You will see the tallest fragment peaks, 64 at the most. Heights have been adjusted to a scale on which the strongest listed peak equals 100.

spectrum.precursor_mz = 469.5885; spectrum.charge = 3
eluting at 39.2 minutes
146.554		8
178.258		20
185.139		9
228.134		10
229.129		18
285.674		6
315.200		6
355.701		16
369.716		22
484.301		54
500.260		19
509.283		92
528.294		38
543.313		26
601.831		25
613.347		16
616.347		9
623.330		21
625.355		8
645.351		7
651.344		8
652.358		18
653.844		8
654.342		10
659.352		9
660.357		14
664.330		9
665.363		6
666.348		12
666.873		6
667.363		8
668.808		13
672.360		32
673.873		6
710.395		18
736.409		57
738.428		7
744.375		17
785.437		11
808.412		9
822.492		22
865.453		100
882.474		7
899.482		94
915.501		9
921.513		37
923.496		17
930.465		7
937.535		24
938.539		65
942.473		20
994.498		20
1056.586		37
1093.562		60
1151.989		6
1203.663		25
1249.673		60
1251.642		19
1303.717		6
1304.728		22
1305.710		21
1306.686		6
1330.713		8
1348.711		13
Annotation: 915.501 is y7, 660.357 is y10^2+ +TFR, 315.200 is z2 +RR, 543.313 is z4 +EV, 672.360 is z5 +E, 785.437 is z6 +I, 899.482 is z7 +N, 528.294 is z8^2+ +R, 601.831 is z9^2+ +F, 1303.717 is z10 +T, 652.358 is z10^2+, 509.283 is c4, 623.330 is c5 +N, 736.409 is c6 +I, 865.453 is c7 +E, 994.498 is c8 +E, 1093.562 is c9 +V, 1249.673 is c10 +R, 1056.586 is z8+1, 1203.663 is z9+1, 228.134 is int NI
Shortlist: {"STFRNIEEVRR": "99%"}
Modifications: none
Monoisotopic mass: 1405.7426 Da
Cleavages seen: 10 of 10
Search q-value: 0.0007
Protein's organism: Homo sapiens

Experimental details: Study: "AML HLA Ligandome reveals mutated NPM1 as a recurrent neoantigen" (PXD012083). Origin (species): Homo sapiens. The experiment did not involve protease digestion of the sample. Fragmentation = EThcD.